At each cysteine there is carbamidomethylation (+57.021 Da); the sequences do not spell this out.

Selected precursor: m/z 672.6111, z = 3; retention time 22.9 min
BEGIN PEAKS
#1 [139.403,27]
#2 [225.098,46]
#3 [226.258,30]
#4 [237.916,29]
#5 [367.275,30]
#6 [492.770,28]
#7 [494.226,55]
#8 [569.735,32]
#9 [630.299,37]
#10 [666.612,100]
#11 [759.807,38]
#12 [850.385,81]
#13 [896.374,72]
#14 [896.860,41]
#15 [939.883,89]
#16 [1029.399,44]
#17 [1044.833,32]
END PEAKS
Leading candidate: HSSWSEGEEHGYSSGHSR
Estimated confidence: 90%
Chemical formula: C83H114N28O32
Calculated monoisotopic mass: 2014.8154 Da
Precursor mass error: -1.9 ppm
Bonds covered: 5 of 17
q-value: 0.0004
Protein: Filaggrin-2 (FLG2, Q5D862)
Location: 131-148
Precursor neutral mass: 2014.811 Da
Order taken from the database: S3-E9, G11-Y12, S13-R18
Annotated peaks: 225.098 = b2 | 494.226 = y9²⁺ | 630.299 = y6 | 666.612 = precursor-H2O³⁺ | 850.385 = y8 | 896.374 = y16²⁺ | 939.883 = y17²⁺ | 1029.399 = b9

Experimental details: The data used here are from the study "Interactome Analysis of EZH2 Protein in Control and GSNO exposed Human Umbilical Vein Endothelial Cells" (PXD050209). The biological source of the sample is Homo sapiens. Recorded for this sample: strain: HUVEC; material: endothelial cell lysate; extract: EZH2 immunoprecipitate; treatment: GSNO; dose: 100 µM. Proteins were proteolysed with trypsin. Tandem mass spectra were obtained on Orbitrap Exploris 240 by means of HCD fragmentation.